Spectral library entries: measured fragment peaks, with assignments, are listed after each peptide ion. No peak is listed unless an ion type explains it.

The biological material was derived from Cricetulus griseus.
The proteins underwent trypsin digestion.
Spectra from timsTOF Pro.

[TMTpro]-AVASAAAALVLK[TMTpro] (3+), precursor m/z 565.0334
> m/z 305.215, intensità 9 = cleaved tag
> m/z 376.253, intensità 21 = b1
> m/z 451.320, intensità 36 = y1
> m/z 475.320, intensità 35 = b2
> m/z 546.355, intensità 36 = b3
> m/z 615.377, intensità 84 = b4-H2O
> m/z 633.387, intensità 79 = b4
> m/z 663.471, intensità 22 = y3
> m/z 686.412, intensità 36 = b5-H2O
> m/z 704.424, intensità 100 = b5
> m/z 775.466, intensità 56 = b6
> m/z 776.548, intensità 4 = y4
> m/z 846.501, intensità 27 = b7
> m/z 917.534, intensità 16 = b8
Estimated probability: 0.99

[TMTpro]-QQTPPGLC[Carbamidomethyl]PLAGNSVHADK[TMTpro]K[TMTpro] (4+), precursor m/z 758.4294
> m/z 110.072, intensità 16 = Imm-H
> m/z 252.136, intensità 6 = int(PPG)
> m/z 433.272, intensità 10 = b1
> m/z 499.832, intensità 13 = y3++
> m/z 533.338, intensità 10 = a2
> m/z 561.336, intensità 30 = b2
> m/z 634.382, intensità 25 = a3
> m/z 644.366, intensità 11 = b3-H2O
> m/z 662.377, intensità 100 = b3
> m/z 874.516, intensità 8 = y11++
> m/z 913.500, intensità 5 = b6
> m/z 923.045, intensità 6 = y12++
> m/z 1026.586, intensità 11 = b7
> m/z 1563.908, intensità 27 = y9
> m/z 1634.952, intensità 49 = y10
> m/z 1845.082, intensità 67 = y12
Estimated probability: 0.99

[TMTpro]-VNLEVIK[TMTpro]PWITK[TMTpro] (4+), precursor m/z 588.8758
> m/z 159.093, intensità 100 = Imm-W
> m/z 305.215, intensità 39 = cleaved tag
> m/z 404.284, intensità 26 = b1
> m/z 451.323, intensità 18 = y1
> m/z 490.325, intensità 10 = a2
> m/z 518.324, intensità 92 = b2
> m/z 552.365, intensità 41 = y2
> m/z 603.412, intensità 15 = a3
> m/z 631.411, intensità 74 = b3
> m/z 665.454, intensità 24 = y3
> m/z 760.452, intensità 83 = b4
> m/z 851.533, intensità 7 = y4
> m/z 859.527, intensità 19 = b5
> m/z 948.568, intensità 8 = y5
Estimated probability: 0.99

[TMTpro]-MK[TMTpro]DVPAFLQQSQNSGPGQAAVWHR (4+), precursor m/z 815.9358
> m/z 101.070, intensità 8 = Imm-Q
> m/z 110.072, intensità 32 = Imm-H
> m/z 120.082, intensità 43 = Imm-F
> m/z 175.120, intensità 19 = y1
> m/z 498.259, intensità 10 = y3
> m/z 668.359, intensità 8 = y5
> m/z 739.396, intensità 17 = y6
> m/z 867.442, intensità 10 = y7
> m/z 924.479, intensità 17 = y8
> m/z 983.582, intensità 22 = b3
> m/z 1021.527, intensità 20 = y9
> m/z 1078.551, intensità 19 = y10
> m/z 1082.649, intensità 37 = b4
> m/z 1165.587, intensità 6 = y11
> m/z 1250.756, intensità 80 = b6
> m/z 1279.630, intensità 6 = y12
> m/z 1397.808, intensità 100 = b7
> m/z 1510.889, intensità 66 = b8
> m/z 1610.946, intensità 15 = a9
> m/z 1638.952, intensità 36 = b9
> m/z 1767.004, intensità 15 = b10
> m/z 1836.029, intensità 8 = b11-H2O
Estimated probability: 0.99